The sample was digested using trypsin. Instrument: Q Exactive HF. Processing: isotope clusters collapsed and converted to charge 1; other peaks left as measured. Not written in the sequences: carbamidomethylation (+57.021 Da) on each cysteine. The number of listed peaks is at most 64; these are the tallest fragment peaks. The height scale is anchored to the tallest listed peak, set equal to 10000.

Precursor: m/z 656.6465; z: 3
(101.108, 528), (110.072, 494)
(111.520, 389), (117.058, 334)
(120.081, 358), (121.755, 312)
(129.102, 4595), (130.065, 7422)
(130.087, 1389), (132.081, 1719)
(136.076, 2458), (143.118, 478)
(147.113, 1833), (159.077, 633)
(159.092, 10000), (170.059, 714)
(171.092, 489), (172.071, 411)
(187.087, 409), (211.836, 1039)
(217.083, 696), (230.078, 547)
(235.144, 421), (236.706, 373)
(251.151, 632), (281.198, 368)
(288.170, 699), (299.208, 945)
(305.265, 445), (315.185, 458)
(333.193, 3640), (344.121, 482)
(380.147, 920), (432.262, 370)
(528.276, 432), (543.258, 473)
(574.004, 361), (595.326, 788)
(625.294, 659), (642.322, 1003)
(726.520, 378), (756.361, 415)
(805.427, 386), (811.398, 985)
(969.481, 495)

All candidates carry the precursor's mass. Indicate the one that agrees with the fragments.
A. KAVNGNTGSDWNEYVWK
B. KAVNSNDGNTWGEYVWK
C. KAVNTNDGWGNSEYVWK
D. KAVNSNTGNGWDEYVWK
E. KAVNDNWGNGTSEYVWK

Answer: E
Match counts for b and y ions: 5 for A, 5 for B, 6 for C, 5 for D and 9 for E.

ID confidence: almost certain
Annotation:
101.108  a_1
129.102  y_1-H2O
130.087  y_1-NH3
136.076  immonium Y
147.113  y_1
159.077  internal GT
159.092  immonium W
172.071  internal GN
217.083  internal SE
230.078  internal ND
281.198  b_3-H2O
299.208  b_3
315.185  y_2-H2O
333.193  y_2
344.121  internal NDN
380.147  internal SEY
432.262  y_3
528.276  b_5
595.326  y_4
625.294  b_6-NH3
642.322  b_6
811.398  y_6
969.481  y_8